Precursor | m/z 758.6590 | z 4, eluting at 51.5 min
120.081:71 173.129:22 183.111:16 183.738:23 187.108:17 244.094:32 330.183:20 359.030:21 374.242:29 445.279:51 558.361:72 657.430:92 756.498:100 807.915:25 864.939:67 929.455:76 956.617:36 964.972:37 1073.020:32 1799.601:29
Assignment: DVGLKKEDIAMWEVNEAFSLVVLANIK
Confidence: high, 90%
Next best: n/a
PTMs: none | Formula: C138H223N33O41S | Precursor mass error: -1.0 ppm | Explained intensity: 85% | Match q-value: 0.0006 | Protein match: Acetyl-CoA acetyltransferase, mitochondrial (ACAT1, P24752) | Species: Homo sapiens | Neutral mass: 3030.607 Da | Residues whose order the peaks leave open: D1-V14, S19-L20, N25-K27
Ions assigned: 120.08 = immonium F, 187.11 = a2, 244.09 = internal NE, 374.24 = y3, 445.28 = y4, 558.36 = y5, 657.43 = y6, 756.50 = y7, 807.92 = b14 2+, 864.94 = b15 2+, 929.46 = b16 2+, 956.62 = y9, 964.97 = b17 2+, 1073.02 = b19-H2O 2+

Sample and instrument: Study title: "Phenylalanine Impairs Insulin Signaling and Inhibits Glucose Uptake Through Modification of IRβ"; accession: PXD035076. Species: Homo sapiens. Recorded for this sample: strain: HepG2; material: cells; genotype: ectopic expression of FLAG-tagged insulin receptor; extract: anti-FLAG immunoprecipitate of insulin receptor, on-bead trypsin digest. Protease used: trypsin. MS2 spectra: HCD, acquired on Orbitrap Fusion Lumos.